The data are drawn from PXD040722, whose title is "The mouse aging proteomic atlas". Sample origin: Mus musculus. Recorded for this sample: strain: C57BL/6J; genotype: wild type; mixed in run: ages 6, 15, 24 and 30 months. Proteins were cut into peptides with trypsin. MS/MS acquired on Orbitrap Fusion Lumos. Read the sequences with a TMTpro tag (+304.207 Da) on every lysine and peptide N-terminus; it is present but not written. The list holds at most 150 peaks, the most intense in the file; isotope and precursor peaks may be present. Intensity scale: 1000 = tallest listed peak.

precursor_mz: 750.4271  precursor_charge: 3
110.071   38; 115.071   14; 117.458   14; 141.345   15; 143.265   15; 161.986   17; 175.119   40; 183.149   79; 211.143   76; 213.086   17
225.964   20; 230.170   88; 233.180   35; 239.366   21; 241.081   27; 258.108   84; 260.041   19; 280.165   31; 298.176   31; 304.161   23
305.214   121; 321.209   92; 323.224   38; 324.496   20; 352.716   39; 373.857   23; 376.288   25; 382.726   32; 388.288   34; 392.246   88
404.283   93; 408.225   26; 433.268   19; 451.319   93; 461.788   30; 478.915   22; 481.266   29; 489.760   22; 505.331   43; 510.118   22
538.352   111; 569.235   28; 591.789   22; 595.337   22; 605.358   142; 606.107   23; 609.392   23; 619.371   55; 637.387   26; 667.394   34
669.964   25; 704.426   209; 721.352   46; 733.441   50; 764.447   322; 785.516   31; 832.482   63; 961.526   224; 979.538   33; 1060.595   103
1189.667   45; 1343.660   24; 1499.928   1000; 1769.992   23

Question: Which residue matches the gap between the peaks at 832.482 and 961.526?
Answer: A difference of 129.044 is observed; it matches glutamate (E), residue mass 129.043.

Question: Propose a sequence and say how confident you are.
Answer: VSGGVQEVPLSQPESK
Confidence: 0.99
Other possibilities: none

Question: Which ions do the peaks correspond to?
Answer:
280.17  internal PLS-H2O
298.18  internal PLS
305.21  cleaved tag
376.29  a_1
382.73  y_4++
404.28  b_1
451.32  y_1
481.27  y_6-H2O++
538.35  y_2
595.34  y_8++
605.36  b_4
667.39  y_3
704.43  b_5
764.45  y_4
832.48  b_6
961.53  b_7
979.54  y_6
1060.60  b_8
1189.67  y_8

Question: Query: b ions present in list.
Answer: b1, b4, b5, b6, b7 and b8.

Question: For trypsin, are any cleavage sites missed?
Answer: It has none.

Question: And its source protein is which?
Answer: Collagen alpha-3(VI) chain (Col6a3, E9PWQ3), residues 819 to 834.